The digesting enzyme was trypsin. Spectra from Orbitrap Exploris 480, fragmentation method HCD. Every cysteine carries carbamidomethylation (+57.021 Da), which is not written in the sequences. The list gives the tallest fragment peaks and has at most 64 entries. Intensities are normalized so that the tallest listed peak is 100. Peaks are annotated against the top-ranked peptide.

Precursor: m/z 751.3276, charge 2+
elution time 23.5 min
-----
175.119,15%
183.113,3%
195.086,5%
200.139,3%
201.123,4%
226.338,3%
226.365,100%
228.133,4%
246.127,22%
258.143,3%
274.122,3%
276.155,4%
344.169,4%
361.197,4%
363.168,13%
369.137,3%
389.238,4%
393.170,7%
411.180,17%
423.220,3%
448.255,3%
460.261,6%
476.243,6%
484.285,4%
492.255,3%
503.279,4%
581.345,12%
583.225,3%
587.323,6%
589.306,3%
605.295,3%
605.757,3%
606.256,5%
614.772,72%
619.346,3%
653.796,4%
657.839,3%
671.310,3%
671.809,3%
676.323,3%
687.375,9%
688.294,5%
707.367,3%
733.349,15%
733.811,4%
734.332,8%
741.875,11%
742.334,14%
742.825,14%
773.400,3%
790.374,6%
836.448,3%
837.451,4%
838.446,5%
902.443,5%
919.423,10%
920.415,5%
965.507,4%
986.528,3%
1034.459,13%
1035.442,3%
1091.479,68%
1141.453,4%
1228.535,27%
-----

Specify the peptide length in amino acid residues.
Length: 12 residues.

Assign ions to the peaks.
y(1) +R 175.119, y(2) +W 361.197, y(3) +V 460.261, y(4) +E 589.306, y(6) +NS 790.374, y(7) +E 919.423, y(8) +D 1034.459, y(9) +G 1091.479, y(10) +H 1228.535, y(10)(2+) 614.772, y(11)(2+) +L 671.310, b(2) +CL 274.122, b(3) +H 411.180, b(5) +GD 583.225, b(10) 1141.453, y(2)-NH3 344.169, y(10)-H2O(2+) 605.757, y(10)-NH3(2+) 606.256, b(3)-H2O 393.170, a(2) 246.127, precursor-H2O(2+) 742.334, precursor-NH3(2+) 742.825, internal-HG 195.086, y(11)(2+) M+1 671.809

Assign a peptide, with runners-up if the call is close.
{"CLHGDENSEVWR": "99%"}

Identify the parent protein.
F-box/SPRY domain-containing protein 1 (FBXO45, P0C2W1), residues 69 to 80.

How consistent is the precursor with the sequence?
We calculate m/z 751.3281, so the error is -0.6 ppm.

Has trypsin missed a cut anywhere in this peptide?
Zero missed sites.